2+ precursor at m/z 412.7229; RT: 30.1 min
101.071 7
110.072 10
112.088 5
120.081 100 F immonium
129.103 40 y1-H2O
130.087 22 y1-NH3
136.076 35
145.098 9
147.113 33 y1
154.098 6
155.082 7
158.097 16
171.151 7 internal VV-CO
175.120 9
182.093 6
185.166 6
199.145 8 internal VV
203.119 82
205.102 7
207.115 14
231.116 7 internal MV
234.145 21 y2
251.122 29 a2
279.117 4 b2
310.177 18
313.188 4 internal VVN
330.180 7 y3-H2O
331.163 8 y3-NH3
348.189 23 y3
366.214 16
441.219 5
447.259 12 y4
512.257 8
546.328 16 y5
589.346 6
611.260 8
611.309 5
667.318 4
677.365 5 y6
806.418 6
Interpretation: FMVVNSK
Match confidence: 99%
Also possible: nothing close
Mods: none
Molecular formula: C37H61N9O10S
Theoretical neutral mass: 823.4262 Da

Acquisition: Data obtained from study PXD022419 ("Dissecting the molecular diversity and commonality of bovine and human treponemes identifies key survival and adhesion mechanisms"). The sample: material: cell pellet. The enzyme used for digestion was trypsin. Instrument used: Q Exactive.